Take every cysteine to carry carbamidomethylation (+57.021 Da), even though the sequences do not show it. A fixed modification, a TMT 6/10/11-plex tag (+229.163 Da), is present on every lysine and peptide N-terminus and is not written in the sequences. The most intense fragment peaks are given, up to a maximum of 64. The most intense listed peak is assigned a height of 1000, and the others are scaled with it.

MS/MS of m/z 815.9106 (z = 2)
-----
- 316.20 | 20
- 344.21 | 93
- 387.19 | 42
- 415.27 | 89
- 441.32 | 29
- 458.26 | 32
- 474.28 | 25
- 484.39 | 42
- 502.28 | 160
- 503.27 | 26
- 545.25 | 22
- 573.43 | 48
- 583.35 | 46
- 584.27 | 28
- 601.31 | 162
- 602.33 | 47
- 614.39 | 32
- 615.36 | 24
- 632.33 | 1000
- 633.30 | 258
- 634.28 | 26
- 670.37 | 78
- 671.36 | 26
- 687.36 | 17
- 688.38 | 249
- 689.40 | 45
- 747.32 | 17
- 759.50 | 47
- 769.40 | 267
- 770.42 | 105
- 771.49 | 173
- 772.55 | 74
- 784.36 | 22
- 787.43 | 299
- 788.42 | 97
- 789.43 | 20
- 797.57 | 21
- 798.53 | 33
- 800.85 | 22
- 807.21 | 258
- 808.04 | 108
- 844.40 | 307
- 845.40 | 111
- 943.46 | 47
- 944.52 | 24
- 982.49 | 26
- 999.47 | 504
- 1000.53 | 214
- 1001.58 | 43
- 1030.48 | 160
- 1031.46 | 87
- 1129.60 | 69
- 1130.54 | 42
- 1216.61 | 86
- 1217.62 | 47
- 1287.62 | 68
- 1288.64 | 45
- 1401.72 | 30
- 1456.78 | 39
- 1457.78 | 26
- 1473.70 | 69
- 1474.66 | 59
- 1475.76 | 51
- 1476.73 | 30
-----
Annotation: 458.26 (y4) | 545.25 (y5 +S) | 632.33 (y6 +S) | 747.32 (y7 +D) | 844.40 (y8 +P) | 943.46 (y9 +V) | 1030.48 (y10 +S) | 1129.60 (y11 +V) | 1216.61 (y12 +S) | 1287.62 (y13 +A) | 344.21 (b1 +N) | 415.27 (b2 +A) | 502.28 (b3 +S) | 601.31 (b4 +V) | 688.38 (b5 +S) | 787.43 (b6 +V) | 999.47 (b8 +PD) | 1456.78 (b13) | 484.39 (b3-H2O) | 583.35 (b4-H2O) | 670.37 (b5-H2O) | 769.40 (b6-H2O) | 982.49 (b8-NH3) | 316.20 (a1) | 387.19 (a2) | 474.28 (a3) | 573.43 (a4) | 759.50 (a6) | 807.21 (prec-H2O++) | 503.27 (b3 M+1) | 602.33 (b4 M+1) | 633.30 (y6 M+1) | 689.40 (b5 M+1) | 788.42 (b6 M+1) | 845.40 (y8 M+1) | 944.52 (y9 M+1) | 1000.53 (b8 M+1) | 1031.46 (y10 M+1) | 1130.54 (y11 M+1) | 1217.62 (y12 M+1) | 1288.64 (y13 M+1) | 1457.78 (b13 M+1)
Matches:
- NASVSVPDSSGPER | 99%
Formula: C64[13C]4H112N19[15N]O26; Calculated monoisotopic mass: 1629.8161 Da; Precursor mass error: -5.8 ppm; Explained intensity: 84%; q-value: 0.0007; Taxon: Homo sapiens; Precursor neutral mass: 1629.807 Da; Termini: one end was not made by the enzyme; Residues the ladder does not order: G11-E13

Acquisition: Taxon: Homo sapiens. Conditions of this sample: strain: SK-N-SH; material: cells; extract: streptavidin enrichment of probe-labelled proteins, tryptic peptides; fraction: fraction 1. The protease used was trypsin. Note that the data were acquired on Orbitrap Fusion with CID fragmentation. Fragment tolerance: 0.5 m/z.